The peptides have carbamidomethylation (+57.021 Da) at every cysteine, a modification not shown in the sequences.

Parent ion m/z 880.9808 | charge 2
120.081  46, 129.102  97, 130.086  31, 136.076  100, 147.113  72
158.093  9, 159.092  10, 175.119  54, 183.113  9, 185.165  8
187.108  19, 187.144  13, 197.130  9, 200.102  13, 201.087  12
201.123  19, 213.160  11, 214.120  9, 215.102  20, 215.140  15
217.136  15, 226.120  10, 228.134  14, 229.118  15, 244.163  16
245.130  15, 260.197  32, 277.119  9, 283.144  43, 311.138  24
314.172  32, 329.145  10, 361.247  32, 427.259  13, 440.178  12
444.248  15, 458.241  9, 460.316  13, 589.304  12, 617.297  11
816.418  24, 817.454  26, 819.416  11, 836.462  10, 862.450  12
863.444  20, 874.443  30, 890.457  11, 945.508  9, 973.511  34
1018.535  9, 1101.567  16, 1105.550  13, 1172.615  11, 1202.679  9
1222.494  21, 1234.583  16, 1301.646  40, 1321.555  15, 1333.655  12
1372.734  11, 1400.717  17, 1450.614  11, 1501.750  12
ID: VSDRTPFAVQAEVTLK
Confidence in the match: almost certain
Modified residues: none | Molecular formula: C78H129N21O25 | Calculated monoisotopic mass: 1759.9468 Da | Backbone bonds with an ion: 11 of 15 | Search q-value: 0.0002 | Residues whose order the peaks leave open: V1-S2, D3-R4, P6-A8
Marked peaks: 120.081: imm(F), 129.102: y1-H2O, 130.086: y1-NH3, 147.113: y1, 187.108: b2, 260.197: y2, 311.138: internal QAE-H2O, 329.145: internal QAE, 361.247: y3, 458.241: b4, 460.316: y4, 874.443: b8, 973.511: b9, 1101.567: b10, 1172.615: b11, 1202.679: y11, 1301.646: b12, 1400.717: b13, 1501.750: b14

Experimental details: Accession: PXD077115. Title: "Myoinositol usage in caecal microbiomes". The sample comes from Gallus gallus. The study asks how gut bacteria of laying hens use myo-inositol, using anaerobic enrichment cultures from ileal and caecal digesta of three hens grown in minimal medium without myo-inositol, with unlabelled myo-inositol or with 13C-labelled myo-inositol. Cultures were sampled over a 36 h time course for metaproteomics with protein stable-isotope probing and 13C-NMR metabolomics. Conditions of this sample: material: enrichment culture cell pellet from caecal digesta; treatment: 13C-labelled myo-inositol, 1 mM; dose: 1 mM; time: 8 hour incubation; medium: anaerobic minimal medium, 39 °C. Cleaved with trypsin. Instrument = Q Exactive HF; fragmentation = HCD.